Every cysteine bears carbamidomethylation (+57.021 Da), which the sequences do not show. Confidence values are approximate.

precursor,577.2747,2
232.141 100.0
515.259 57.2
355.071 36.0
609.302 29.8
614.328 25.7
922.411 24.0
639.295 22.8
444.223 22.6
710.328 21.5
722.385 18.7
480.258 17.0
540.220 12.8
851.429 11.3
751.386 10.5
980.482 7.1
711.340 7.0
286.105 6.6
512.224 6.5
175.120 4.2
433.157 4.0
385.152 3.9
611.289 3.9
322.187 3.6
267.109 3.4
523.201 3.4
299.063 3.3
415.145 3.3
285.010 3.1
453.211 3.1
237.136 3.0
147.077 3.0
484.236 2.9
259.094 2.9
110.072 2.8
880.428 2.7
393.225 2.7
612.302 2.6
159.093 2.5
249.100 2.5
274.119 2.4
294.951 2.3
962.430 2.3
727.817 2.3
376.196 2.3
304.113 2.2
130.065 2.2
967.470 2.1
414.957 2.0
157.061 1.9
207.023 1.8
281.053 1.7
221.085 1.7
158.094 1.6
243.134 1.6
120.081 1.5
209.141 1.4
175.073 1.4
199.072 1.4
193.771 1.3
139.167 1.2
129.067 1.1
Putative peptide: WSEHVAPDGR
ID confidence: 99%
Molecular formula: C50H72N16O16
Calculated mass: 1152.5312 Da
Error: +3.1 ppm
Backbone bonds with an ion: 8 of 9
Species: Homo sapiens
Measured neutral mass: 1152.535 Da
Stretches of unproven order: P7-D8
Explained peaks: 110.072 imm(H), 158.094 y1-NH3, 159.093 imm(W), 175.120 y1, 209.141 HV-CO internal, 232.141 y2, 237.136 HV internal, 249.100 EH-H2O internal, 267.109 EH internal, 274.119 b2, 376.196 y7++, 385.152 b3-H2O, 444.223 y4, 453.211 SEHV internal, 484.236 y9++, 512.224 a4, 515.259 y5, 540.220 b4, 614.328 y6, 639.295 b5, 710.328 b6, 751.386 y7, 880.428 y8, 922.411 b8, 967.470 y9

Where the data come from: Sample species: Homo sapiens. Ion dissociation was performed by HCD.